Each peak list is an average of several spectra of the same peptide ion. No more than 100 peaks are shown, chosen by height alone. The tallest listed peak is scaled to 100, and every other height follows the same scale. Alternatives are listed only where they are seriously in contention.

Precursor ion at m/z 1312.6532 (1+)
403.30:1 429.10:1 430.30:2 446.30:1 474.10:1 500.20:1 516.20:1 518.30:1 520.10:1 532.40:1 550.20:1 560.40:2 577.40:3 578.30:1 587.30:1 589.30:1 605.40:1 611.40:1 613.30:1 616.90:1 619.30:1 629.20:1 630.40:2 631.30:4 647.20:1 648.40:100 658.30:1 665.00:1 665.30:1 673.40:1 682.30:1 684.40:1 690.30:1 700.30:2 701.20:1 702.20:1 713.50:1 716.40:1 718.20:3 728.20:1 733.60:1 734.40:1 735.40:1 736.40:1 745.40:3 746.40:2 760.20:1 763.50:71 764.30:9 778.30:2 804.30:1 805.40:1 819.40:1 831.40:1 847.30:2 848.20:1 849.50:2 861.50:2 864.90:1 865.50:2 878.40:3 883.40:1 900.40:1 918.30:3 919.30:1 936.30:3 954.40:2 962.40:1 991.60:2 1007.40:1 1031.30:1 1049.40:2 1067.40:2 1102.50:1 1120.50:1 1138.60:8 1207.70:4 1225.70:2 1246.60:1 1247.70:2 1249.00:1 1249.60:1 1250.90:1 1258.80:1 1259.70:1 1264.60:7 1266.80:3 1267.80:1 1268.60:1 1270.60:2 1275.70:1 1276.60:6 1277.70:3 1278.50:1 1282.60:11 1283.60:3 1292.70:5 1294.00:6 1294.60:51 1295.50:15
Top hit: SSFIDDAFALAR
Match probability: 99%
Monoisotopic mass: 1311.6459 Da
From protein: Glutamyl aminopeptidase (Enpep, P50123)
Position in protein: 647-658
Species: Rattus norvegicus
Order taken from the database: S1-D5, A7-R12
Explained peaks: 648.40 y6, 763.50 y7, 865.50 b8-H2O, 1138.60 b11 or y10, 1294.60 p-H2O

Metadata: The sample comes from Rattus norvegicus. Fragmentation by CID. Fragment m/z values are accurate only to about 0.5.